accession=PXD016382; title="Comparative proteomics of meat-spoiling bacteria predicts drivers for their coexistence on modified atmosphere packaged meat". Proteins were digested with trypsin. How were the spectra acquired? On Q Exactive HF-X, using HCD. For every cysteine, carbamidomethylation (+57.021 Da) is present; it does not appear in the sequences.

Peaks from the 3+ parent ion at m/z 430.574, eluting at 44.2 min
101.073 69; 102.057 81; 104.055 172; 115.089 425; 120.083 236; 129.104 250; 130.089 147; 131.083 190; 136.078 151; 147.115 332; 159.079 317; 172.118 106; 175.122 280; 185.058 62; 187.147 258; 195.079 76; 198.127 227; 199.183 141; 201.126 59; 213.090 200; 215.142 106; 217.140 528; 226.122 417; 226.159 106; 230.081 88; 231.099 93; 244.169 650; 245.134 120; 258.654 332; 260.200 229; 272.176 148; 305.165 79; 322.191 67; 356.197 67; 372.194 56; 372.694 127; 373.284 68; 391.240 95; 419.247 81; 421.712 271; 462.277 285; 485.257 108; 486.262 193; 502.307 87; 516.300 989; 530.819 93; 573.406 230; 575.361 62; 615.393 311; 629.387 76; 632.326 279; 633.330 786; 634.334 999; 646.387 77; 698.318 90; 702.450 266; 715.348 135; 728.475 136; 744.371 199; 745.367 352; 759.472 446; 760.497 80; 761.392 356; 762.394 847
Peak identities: 120.08 = imm(F), 129.10 = y1-H2O, 130.09 = y1-NH3, 147.12 = y1, 226.16 = y2-H2O, 230.08 = b2, 244.17 = y2, 391.24 = y3, 462.28 = y4, 530.82 = y9++, 575.36 = y5, 698.32 = b6-NH3, 715.35 = b6
Suggested sequence: DNIRDTIAFPK (fairly high, 90%)
PTMs: none
Formula: C57H92N16O18
Explained intensity: 17%
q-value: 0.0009
From protein: Aspartate--tRNA ligase (aspS, A0A1D2K775)
Position in protein: 548-558
Species: Brochothrix thermosphacta
Order taken from the database: D1-N2, I3-T6